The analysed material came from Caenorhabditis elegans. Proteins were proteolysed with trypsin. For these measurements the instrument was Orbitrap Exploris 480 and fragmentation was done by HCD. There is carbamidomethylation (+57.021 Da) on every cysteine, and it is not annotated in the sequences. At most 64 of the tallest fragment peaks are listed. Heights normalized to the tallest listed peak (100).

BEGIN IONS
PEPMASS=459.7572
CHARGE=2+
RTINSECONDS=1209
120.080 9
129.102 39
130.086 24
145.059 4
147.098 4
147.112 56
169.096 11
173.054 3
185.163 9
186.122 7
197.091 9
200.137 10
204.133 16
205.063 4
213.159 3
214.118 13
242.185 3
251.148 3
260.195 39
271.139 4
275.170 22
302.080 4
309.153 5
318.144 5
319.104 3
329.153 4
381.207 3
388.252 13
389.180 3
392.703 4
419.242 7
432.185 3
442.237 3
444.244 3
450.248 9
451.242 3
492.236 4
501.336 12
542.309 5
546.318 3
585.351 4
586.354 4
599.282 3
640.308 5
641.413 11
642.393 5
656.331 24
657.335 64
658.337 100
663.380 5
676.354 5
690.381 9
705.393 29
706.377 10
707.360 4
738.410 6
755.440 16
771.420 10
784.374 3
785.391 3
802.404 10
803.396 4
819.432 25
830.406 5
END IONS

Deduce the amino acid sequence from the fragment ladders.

A neutral mass of 917.500 Da follows from the precursor at m/z 459.7572 with charge 2+.

In the y series, reading runs from the C-terminus and begins at water plus a proton (19.018):
y1 147.112: +128.094 = K
y2 204.133: +57.021 = G
y3 275.170: +71.037 = A
y4 388.252: +113.082 = L/I
y5 501.336: +113.084 = L/I
y7 705.393: +204.057 = a gap consistent with G + M(+15.99)
y8 819.432: +114.039 = N
MH+ minus the last y ion: 99.08 = V

In the b series, reading runs from the N-terminus and begins at a proton (1.007):
b2 214.118: +213.111 = a gap consistent with G + R, or N + V
b3 271.139: +57.021 = G

Joining the ladders at b 271.139 and y 501.336: 147.04 = M(+15.99)

Record: peptide VNGM[+15.9949]LLAGK, matched; mass 917.500 Da, calculated. Caveat: nothing in these steps tells L from I.

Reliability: secure, 99%
Peak annotations: 129.102 is y1-H2O+, 130.086 is y1-NH3+, 147.112 is y1+, 186.122 is a2+, 197.091 is b2-NH3+, 204.133 is y2+, 214.118 is b2+, 271.139 is b3+, 275.170 is y3+, 318.144 is int(GM[+15.9949]L), 319.104 is int(NGM[+15.9949]), 388.252 is y4+, 451.242 is p-NH3++, 501.336 is y5+, 705.393 is y7+, 755.440 is y8-CH4SO+, 802.404 is y8-NH3+, 819.432 is y8+